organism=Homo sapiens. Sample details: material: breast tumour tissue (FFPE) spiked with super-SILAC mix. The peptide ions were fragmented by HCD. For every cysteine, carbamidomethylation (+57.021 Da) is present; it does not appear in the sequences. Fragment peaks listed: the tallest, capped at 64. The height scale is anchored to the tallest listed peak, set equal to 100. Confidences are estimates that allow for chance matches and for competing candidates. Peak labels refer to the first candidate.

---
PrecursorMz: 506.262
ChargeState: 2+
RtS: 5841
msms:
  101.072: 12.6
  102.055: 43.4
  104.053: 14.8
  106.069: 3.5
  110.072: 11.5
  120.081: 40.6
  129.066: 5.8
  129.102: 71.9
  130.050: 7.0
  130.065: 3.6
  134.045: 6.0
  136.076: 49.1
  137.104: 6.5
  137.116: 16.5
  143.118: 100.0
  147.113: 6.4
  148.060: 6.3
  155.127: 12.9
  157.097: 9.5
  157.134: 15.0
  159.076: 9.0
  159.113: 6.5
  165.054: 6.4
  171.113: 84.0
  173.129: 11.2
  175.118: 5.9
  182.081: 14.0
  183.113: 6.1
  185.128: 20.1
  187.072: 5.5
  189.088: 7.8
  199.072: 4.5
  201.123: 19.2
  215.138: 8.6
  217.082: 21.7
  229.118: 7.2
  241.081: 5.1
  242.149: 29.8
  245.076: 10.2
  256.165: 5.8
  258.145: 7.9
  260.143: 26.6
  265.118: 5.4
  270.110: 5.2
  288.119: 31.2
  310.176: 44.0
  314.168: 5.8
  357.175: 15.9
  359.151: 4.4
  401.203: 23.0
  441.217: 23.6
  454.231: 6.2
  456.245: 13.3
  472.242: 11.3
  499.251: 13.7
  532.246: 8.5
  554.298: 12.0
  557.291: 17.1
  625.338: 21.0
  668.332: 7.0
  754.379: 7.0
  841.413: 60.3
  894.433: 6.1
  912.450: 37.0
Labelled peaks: 182.081 y1, 310.176 y2, 441.217 y3, 554.298 y4, 625.338 y5, 754.379 y6, 841.413 y7, 912.450 y8, 171.113 b2, 258.145 b3, 894.433 y8-H2O, 143.118 a2, 157.134 AL-CO internal, 159.076 AS internal, 185.128 AL internal, 189.088 SE-CO internal, 199.072 SE-H2O internal, 217.082 SE internal, 260.143 MK internal, 270.110 ASE-H2O internal, 288.119 ASE internal, 401.203 SEAL internal, 102.055 immonium E, 104.053 immonium M, 136.076 immonium Y
First choice: VASEALMKY - 99%
Calculated monoisotopic mass: 1010.5107 Da | Explained intensity: 60% | Bond coverage: 8 of 8 | Protein match: Periostin (POSTN, Q15063) | Residues: 295-303